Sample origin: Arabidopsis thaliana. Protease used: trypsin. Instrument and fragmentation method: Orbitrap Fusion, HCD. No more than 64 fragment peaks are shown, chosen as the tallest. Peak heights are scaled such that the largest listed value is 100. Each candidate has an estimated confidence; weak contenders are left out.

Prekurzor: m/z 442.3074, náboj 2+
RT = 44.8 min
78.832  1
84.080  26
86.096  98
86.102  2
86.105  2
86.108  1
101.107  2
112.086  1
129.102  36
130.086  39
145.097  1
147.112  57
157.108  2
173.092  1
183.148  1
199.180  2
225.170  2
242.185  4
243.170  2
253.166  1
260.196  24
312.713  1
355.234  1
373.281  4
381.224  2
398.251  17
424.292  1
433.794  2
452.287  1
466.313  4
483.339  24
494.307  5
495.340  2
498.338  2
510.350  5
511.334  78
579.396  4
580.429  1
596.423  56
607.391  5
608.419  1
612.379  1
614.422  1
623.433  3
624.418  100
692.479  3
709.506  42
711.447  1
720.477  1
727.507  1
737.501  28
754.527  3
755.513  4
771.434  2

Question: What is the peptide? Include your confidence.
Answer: RLAGILLK, secure, 99%

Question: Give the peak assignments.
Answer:
b6: 624.418
imm(L/I): 86.096
b5: 511.334
y1: 147.112
a6: 596.423
a7: 709.506
y1-NH3: 130.086
y1-H2O: 129.102
b7: 737.501
imm(K-NH3): 84.080
a5: 483.339
y2: 260.196
b4: 398.251
b6-NH3: 607.391
b5-NH3: 494.307
y2-H2O: 242.185
y3: 373.281
prec-NH3^2+: 433.794
b4-NH3: 381.224
imm(K): 101.107
y2-NH3: 243.170
b2-NH3: 253.166
int. LAGI: 355.234
b6^2+: 312.713
y6: 614.422
imm(R-NH3): 112.086
b7-NH3: 720.477
y7: 727.507

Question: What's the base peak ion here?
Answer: m/z 624.418 corresponds to b6, i.e. the first 6 residues (RLAGIL), charge 1+.

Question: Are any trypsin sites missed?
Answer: The peptide has 1, after R1.

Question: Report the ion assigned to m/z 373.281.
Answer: That's y3 at m/z 373.281, in other words the last 3 residues (LLK), charge 1+.